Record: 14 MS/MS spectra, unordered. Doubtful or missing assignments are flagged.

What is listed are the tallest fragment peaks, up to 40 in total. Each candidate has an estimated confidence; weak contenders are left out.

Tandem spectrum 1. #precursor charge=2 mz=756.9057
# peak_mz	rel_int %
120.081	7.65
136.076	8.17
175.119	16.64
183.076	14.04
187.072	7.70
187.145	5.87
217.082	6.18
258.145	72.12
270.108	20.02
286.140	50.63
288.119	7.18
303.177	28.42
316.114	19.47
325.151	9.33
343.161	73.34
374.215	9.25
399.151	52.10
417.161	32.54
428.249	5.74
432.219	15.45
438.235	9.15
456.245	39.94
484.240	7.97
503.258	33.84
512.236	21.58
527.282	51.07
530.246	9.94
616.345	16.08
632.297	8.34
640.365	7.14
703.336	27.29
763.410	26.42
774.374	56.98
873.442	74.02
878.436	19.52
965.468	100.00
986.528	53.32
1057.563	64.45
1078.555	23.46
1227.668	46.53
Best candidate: [Carbamidomethyl]-DLGLAIVAAEEAGAR (about even, 60%); D[Carbamidomethyl]LGLAIVAAEEAGAR (less likely, 10%)
Too few site-determining ions to place the modification firmly.
Ions assigned, assuming the first: y1 175.119, a2 258.145, b2 286.140, y3 303.177, b3-H2O 325.151, b3 343.161, y4 374.215, a4 428.249, b4-H2O 438.235, b4 456.245, y5 503.258, b5 527.282, y6 632.297, b6 640.365, y7 703.336, y8 774.374, y9 873.442, y10 986.528, y11 1057.563, y13 1227.668

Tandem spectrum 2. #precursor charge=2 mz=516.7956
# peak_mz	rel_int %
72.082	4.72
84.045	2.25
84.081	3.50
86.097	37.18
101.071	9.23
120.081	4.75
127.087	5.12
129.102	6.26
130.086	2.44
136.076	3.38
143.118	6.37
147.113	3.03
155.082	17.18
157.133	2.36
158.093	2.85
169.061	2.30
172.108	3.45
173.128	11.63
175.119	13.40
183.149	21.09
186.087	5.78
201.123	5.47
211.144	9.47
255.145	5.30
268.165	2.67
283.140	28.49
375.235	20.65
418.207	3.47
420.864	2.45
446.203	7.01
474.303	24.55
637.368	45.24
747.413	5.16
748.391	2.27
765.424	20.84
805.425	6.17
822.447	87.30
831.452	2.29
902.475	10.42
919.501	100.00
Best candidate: LPGQYVSIR (almost certain, 99%)
Modifications: none
Monoisotopic mass: 1031.5764 Da
Stretches of unproven order: S7-I8
Ions assigned: Imm-V 72.082, Imm-Q-NH3 84.045, Imm-L/I 86.097, Imm-Q 101.071, internal-PG-CO 127.087, Imm-Y 136.076, internal-PG 155.082, y1-NH3 158.093, internal-SI-CO 173.128, y1 175.119, a2 183.149, internal-GQ 186.087, internal-SI 201.123, b2 211.144, b3 268.165, internal-PGQ 283.140, y3 375.235, internal-PGQY 446.203, y4 474.303, y5 637.368, y6-H2O 747.413, y6 765.424, y7-NH3 805.425, y7 822.447, y8-NH3 902.475, y8 919.501

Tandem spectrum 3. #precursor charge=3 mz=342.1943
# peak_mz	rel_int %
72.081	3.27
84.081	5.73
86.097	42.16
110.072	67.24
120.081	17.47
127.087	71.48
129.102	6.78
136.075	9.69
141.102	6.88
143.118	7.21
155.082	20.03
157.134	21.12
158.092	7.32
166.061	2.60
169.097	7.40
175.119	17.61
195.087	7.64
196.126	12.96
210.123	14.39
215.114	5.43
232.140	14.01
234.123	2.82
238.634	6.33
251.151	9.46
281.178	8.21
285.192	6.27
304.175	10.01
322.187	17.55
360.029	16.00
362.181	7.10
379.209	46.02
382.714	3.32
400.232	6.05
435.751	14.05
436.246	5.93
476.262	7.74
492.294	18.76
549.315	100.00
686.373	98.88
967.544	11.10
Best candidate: GPALHGLFGR (almost certain, 99%)
Modifications: none
Monoisotopic mass: 1023.5614 Da
Protein: Cytochrome c (BJF96_g4246, A0A2J8FGF0)
Stretches of unproven order: none
Ions assigned: Imm-L/I 86.097, Imm-H 110.072, Imm-F 120.081, a2 127.087, internal-PA-CO 141.102, b2 155.082, y1-NH3 158.092, internal-PA 169.097, y1 175.119, internal-HG 195.087, y2-NH3 215.114, y2 232.140, b5++ 238.634, internal-LH 251.151, internal-ALH 322.187, y3-NH3 362.181, y3 379.209, y7++ 400.232, y8++ 435.751, b5 476.262, y4 492.294, y5 549.315, y6 686.373, y9 967.544

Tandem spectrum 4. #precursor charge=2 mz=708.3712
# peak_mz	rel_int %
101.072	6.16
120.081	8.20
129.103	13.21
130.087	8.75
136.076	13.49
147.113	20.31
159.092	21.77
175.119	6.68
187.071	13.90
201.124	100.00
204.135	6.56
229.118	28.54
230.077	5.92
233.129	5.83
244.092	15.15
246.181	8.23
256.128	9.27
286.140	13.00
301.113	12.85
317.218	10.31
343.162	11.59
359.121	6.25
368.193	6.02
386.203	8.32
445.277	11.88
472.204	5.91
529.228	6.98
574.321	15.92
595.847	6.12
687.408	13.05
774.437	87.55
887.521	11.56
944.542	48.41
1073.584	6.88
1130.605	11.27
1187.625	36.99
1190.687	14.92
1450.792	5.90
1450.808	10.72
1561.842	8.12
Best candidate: DLGGEGISLEQAVK (almost certain, 99%)
Modifications: none
Monoisotopic mass: 1414.7304 Da
Protein: Proteasome subunit alpha type (BJF96_g10124, A0A2J8E1K4)
Stretches of unproven order: D1-L2
Ions assigned: Imm-Q 101.072, y1-H2O 129.103, y1-NH3 130.087, y1 147.113, internal-GE 187.071, a2 201.124, b2 229.118, internal-GGE 244.092, y2 246.181, b3 286.140, internal-GGEG 301.113, y3 317.218, b4 343.162, y4 445.277, b5 472.204, b6 529.228, y5 574.321, y6 687.408, y7 774.437, y8 887.521, y9 944.542, y10 1073.584, y11 1130.605, y12 1187.625

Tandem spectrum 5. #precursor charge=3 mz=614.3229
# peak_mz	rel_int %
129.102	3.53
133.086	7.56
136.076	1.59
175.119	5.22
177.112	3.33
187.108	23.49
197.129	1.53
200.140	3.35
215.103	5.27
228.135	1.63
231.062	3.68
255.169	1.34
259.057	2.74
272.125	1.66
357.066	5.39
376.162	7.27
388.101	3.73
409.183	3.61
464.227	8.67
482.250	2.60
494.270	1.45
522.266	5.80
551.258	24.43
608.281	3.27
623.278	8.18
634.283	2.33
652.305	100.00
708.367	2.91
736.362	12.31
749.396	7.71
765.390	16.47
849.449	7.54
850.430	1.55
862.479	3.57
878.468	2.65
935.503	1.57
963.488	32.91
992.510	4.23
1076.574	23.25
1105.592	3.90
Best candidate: DVGVDHIINLITSAW[Dioxidation]R (highly likely, 90%)
Modifications: dioxidation on W15
Monoisotopic mass: 1839.9479 Da
Protein: CobW/HypB/UreG nucleotide-binding domain-containing protein (BJF96_g7921, A0A2J8DSP8)
Stretches of unproven order: D1-V2, V4-H6, A14-W15
Ions assigned: y1 175.119, a2 187.108, internal-IN-CO 200.140, b2 215.103, internal-IN 228.135, b3 272.125, y2-NH3 376.162, internal-GVDH 409.183, y3 464.227, b9++ 482.250, y4 551.258, b6 623.278, y5 652.305, a7 708.367, b7 736.362, y6 765.390, b8 849.449, y7 878.468, b9 963.488, y8 992.510, b10 1076.574, y9 1105.592

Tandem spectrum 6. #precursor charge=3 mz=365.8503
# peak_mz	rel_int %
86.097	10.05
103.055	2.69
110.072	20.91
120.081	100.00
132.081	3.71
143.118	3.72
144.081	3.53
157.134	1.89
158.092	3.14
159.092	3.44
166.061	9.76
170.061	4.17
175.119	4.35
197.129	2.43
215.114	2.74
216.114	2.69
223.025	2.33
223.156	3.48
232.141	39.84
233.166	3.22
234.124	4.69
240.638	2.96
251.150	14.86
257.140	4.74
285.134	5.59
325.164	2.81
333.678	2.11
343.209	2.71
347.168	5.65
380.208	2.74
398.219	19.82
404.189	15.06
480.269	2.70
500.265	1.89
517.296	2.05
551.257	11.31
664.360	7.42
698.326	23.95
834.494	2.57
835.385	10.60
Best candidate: FIHFFGDGR (almost certain, 99%)
Modifications: none
Monoisotopic mass: 1094.5298 Da
Protein: 2,3-bisphosphoglycerate-independent phosphoglycerate mutase (BJF96_g4189, A0A2J8C680)
Stretches of unproven order: F1-I2
Ions assigned: Imm-L/I 86.097, Imm-H 110.072, Imm-F 120.081, y1-NH3 158.092, y1 175.119, y2-NH3 215.114, internal-IH-CO 223.156, y2 232.141, a2 233.166, internal-IH 251.150, internal-HF-CO 257.140, internal-HF 285.134, y3 347.168, b3-H2O 380.208, b3 398.219, y4 404.189, y5 551.257, y6 698.326, y7 835.385

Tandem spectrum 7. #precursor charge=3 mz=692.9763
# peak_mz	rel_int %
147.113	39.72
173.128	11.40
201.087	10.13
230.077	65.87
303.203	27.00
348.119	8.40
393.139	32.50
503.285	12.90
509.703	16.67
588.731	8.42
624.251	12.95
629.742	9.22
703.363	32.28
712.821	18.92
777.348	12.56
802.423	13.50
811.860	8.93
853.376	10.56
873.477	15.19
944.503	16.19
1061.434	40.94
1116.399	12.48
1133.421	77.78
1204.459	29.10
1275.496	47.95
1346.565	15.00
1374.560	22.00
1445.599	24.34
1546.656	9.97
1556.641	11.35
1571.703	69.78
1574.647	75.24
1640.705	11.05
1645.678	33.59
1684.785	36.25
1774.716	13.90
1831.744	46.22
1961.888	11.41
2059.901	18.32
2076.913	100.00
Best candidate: DNYLFGGVNDAAVAEAEGVK with a calcium ion in place of two protons (+37.947 Da); the site is not settled (highly likely, 90%)
Ions assigned: y1 147.113, internal-AE 201.087, b2 230.077, y3 303.203, b3 393.139, y5 503.285, y7 703.363, y15++ 712.821, y16-H2O++ 777.348, y8 802.423, y10 944.503, b10-NH3 1116.399, b10 1133.421, b11 1204.459, b12 1275.496, a13 1346.565, b13 1374.560, b14 1445.599, a15 1546.656, b15-H2O 1556.641, y16 1571.703, b15 1574.647, b16 1645.678, y17 1684.785, b17 1774.716, b18 1831.744, y19 1961.888, precursor 2076.913

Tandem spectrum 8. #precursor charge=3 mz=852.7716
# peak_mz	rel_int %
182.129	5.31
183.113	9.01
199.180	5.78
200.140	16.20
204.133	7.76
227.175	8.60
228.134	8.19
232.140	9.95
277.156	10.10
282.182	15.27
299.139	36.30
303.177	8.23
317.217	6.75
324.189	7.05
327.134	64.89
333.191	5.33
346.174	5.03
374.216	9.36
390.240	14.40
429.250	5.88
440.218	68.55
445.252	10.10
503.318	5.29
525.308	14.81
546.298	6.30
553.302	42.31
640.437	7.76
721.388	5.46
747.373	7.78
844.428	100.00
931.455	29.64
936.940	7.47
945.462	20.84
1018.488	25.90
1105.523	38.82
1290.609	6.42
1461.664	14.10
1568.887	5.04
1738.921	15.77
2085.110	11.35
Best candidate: YYIIIPALFGNGQSSSPSNTAAAGR as its M+1 isotope (almost certain, 99%)
Modifications: none
Monoisotopic mass: 2554.2816 Da
Stretches of unproven order: P6-F9, G10-N11, G12-Q13, S18-N19, G24-R25
Ions assigned: internal-II-CO 199.180, internal-II 227.175, y2 232.140, internal-YI 277.156, internal-IPA 282.182, a2 299.139, y3 303.177, b2 327.134, y4 374.216, internal-YII 390.240, internal-PALF 429.250, b3 440.218, y5 445.252, a4 525.308, y6 546.298, b4 553.302, y8 747.373, y9 844.428, y10 931.455, y20-NH3++ 936.940, y20++ 945.462, y11 1018.488, y12 1105.523, y14 1290.609, y16 1461.664

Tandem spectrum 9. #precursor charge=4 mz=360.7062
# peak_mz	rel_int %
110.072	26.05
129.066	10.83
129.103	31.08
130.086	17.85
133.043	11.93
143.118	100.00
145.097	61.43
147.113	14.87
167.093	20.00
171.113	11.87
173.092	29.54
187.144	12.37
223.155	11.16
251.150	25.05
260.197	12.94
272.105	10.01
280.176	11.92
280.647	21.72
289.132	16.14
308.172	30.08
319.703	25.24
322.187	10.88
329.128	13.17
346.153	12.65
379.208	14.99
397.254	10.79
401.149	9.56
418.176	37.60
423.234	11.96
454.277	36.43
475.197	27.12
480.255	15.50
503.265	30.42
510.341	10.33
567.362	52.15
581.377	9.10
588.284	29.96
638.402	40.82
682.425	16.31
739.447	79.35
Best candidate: C[Carbamidomethyl]KELGITALH[Carbamidomethyl]IK (more likely than not, 75%)
Ions assigned: Imm-H 110.072, y1-H2O 129.103, y1-NH3 130.086, a1 133.043, internal-LG-CO 143.118, internal-TA-CO 145.097, y1 147.113, internal-LG 171.113, internal-TA 173.092, y2 260.197, b2-NH3 272.105, internal-LH[Carbamidomethyl]-CO 280.176, b2 289.132, internal-LH[Carbamidomethyl] 308.172, y5++ 319.703, internal-ALH[Carbamidomethyl] 379.208, b3-NH3 401.149, b3 418.176, y3 454.277, internal-TALH[Carbamidomethyl] 480.255, y4 567.362, b5 588.284, y5 638.402, y6 739.447

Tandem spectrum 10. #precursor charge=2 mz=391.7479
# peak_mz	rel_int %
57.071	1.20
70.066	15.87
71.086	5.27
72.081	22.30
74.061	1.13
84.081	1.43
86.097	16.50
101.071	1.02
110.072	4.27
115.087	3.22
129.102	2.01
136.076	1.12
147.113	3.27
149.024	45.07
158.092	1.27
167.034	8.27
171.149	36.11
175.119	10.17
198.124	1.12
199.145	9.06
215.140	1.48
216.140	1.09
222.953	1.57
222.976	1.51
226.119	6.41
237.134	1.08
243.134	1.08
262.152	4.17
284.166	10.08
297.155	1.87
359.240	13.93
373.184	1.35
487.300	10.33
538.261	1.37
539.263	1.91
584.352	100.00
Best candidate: VVPQALR (highly likely, 90%)
Modifications: none
Monoisotopic mass: 781.4810 Da
Protein: 60S ribosomal protein L16 (BJF96_g6488, A0A2J8ENU3)
Stretches of unproven order: A5-L6
Ions assigned: Imm-P 70.066, Imm-V 72.081, Imm-L/I 86.097, Imm-Q 101.071, y1-NH3 158.092, a2 171.149, y1 175.119, internal-PQ-CO 198.124, b2 199.145, internal-PQ 226.119, y5-NH3++ 284.166, internal-PQA 297.155, y3 359.240, y4 487.300, y5 584.352

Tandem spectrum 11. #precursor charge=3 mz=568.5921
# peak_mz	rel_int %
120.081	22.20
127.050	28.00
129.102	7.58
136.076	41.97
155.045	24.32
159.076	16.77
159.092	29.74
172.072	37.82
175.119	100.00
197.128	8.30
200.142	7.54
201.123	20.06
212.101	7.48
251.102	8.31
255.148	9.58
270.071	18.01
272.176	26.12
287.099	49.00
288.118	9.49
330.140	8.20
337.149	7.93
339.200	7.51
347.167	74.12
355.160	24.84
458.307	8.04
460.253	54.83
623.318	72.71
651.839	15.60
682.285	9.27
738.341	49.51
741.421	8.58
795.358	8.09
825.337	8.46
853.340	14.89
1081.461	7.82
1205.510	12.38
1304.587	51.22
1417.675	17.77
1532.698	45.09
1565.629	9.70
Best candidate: not identified

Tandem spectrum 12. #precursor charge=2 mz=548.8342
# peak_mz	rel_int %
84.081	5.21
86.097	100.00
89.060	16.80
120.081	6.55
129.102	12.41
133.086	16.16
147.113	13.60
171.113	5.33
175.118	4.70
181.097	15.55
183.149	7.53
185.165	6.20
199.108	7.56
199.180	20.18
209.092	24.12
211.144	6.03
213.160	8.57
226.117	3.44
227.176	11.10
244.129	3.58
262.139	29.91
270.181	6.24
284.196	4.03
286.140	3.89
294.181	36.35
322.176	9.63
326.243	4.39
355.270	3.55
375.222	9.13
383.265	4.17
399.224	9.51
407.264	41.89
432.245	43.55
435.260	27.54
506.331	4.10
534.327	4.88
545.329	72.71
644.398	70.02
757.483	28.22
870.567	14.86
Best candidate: EPLLVLGLDK (almost certain, 99%)
Modifications: none
Monoisotopic mass: 1095.6540 Da
Protein: 40S ribosomal protein S16 (BJF96_g1881, A0A2J8CCU4)
Stretches of unproven order: E1-P2
Ions assigned: Imm-K-NH3 84.081, Imm-L/I 86.097, y1-H2O 129.102, y1 147.113, internal-LG 171.113, internal-PL-CO 183.149, internal-LV-CO 185.165, a2 199.108, internal-LL-CO 199.180, b2-H2O 209.092, internal-PL 211.144, internal-LV 213.160, internal-LL 227.176, y2-H2O 244.129, y2 262.139, internal-VLG 270.181, internal-LGL 284.196, internal-GLD 286.140, b3-H2O 322.176, internal-LLV 326.243, y3 375.222, internal-LVLG 383.265, internal-LGLD 399.224, y4 432.245, b4-H2O 435.260, b5-H2O 534.327, y5 545.329, y6 644.398, y7 757.483, y8 870.567

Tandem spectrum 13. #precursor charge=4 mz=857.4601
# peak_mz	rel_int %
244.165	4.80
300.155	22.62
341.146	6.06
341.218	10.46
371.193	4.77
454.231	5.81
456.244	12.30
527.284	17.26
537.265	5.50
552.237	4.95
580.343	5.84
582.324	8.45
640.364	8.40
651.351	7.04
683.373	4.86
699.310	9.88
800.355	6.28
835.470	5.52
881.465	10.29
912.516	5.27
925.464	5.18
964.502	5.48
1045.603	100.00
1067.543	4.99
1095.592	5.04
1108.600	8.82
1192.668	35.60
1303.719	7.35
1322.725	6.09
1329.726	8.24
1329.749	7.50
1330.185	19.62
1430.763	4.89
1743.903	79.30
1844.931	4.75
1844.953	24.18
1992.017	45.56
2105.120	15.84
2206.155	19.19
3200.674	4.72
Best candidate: [Carbamidomethyl]-VAIDALKPGDAITIFTPDTTHFPIALYAIER (more likely than not, 70%)
Ions assigned: internal-AID 300.155, internal-PGDA 341.146, b3 341.218, internal-AIDA 371.193, internal-PGDAI 454.231, b4 456.244, b5 527.284, internal-PDTTH 552.237, b6 640.364, y5 651.351, internal-PDTTHF 699.310, y7 835.470, y9 1045.603, b11 1108.600, y10 1192.668, b13 1322.725, y11 1329.726, y24++ 1330.185, y12 1430.763, y15 1743.903, y16 1844.953, y17 1992.017, y18 2105.120, y19 2206.155

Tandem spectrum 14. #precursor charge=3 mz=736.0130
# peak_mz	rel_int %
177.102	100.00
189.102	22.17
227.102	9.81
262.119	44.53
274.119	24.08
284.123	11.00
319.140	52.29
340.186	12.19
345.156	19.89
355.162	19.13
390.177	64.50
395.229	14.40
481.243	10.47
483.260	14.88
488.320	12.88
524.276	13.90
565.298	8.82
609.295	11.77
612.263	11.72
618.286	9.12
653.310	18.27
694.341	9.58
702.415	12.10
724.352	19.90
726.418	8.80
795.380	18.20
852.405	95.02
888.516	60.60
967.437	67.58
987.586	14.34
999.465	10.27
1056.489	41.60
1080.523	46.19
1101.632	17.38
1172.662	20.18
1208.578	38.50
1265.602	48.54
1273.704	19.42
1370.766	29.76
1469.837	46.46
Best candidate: GAEPEGAPLEAQGFGWQNGYK (highly likely, 90%)
Modifications: none
Monoisotopic mass: 2205.0127 Da
Protein: Catalase-peroxidase (katG, A0A2J8CR15)
Stretches of unproven order: G1-P4, E5-A7, P8-Q12, N18-K21
Ions assigned: b4 355.162, y4 481.243, y5 609.295, b7 612.263, y6 795.380, y7 852.405, y8 999.465, y9 1056.489

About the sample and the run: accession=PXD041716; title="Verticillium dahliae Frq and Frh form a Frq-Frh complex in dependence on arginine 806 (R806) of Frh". Source organism: Verticillium dahliae JR2. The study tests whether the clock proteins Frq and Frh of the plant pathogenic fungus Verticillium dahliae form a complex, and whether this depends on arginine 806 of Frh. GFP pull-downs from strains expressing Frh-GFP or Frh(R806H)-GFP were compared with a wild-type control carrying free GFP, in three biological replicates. Mycelia grown 2 days in simulated xylem medium in light; GFP-trap pull-down; chloroform-methanol extraction; trypsin digestion with RapiGest; StageTip cleanup; LC-MS/MS on Q Exactive HF (HCD); MaxQuant/Perseus label-free analysis. The protein sample was treated with trypsin for digestion. MS/MS acquired on Q Exactive HF. The software merged each recognised isotope cluster into one peak at charge 1.